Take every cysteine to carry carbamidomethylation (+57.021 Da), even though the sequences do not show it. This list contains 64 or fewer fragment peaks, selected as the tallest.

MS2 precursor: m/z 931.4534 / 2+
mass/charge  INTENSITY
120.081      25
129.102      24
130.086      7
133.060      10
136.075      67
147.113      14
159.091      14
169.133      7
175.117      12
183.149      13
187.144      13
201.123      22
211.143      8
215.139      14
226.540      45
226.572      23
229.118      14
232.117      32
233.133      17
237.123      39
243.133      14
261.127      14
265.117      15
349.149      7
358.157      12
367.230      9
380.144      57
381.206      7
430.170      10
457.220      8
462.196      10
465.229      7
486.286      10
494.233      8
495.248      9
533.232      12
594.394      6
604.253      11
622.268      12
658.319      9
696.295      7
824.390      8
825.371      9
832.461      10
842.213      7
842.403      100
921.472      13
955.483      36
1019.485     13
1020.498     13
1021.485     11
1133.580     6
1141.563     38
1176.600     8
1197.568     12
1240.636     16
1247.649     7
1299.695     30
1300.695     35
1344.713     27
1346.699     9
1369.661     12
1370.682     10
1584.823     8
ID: TYDIEVWLPSYNAYK
Posterior probability: 0.99
Modified residues: none
Elemental formula: C89H124N18O26
Calculated mass: 1860.8934 Da
Mass error: -0.6 ppm
Share of listed intensity explained: 58%
Bonds covered: 11 of 14
Source protein: Serine--tRNA ligase (serS, H9U9M1)
Species: Fervidobacterium pennivorans
Measured neutral mass: 1860.892 Da
Order not shown by the fragments: T1-Y2, P9-S10, A13-Y14
Peak annotations:
129.102 → y1-H2O
130.086 → y1-NH3
136.075 → Y immonium
147.113 → y1
159.091 → W immonium
183.149 → internal LP-CO
201.123 → internal DI-CO
211.143 → internal LP
215.139 → internal IE-CO
229.118 → internal DI
237.123 → a2
243.133 → internal IE
265.117 → b2
349.149 → internal YNA
358.157 → internal DIE
380.144 → b3
381.206 → y3
462.196 → internal PSYN
495.248 → y4
533.232 → internal PSYNA
604.253 → b5-H2O
622.268 → b5
658.319 → y5
696.295 → internal PSYNAY
824.390 → y7-H2O
825.371 → y7-NH3
842.403 → y7
955.483 → y8
1020.498 → b8
1141.563 → y9
1240.636 → y10
1369.661 → y11

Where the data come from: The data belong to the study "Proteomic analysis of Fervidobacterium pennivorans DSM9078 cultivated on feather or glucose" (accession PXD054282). This sample is of Fervidobacterium pennivorans DSM 9078 origin. Experimental condition: strain: DSM 9078; genome: CP003260. The digesting enzyme was trypsin. The instrument used was Orbitrap Exploris 480.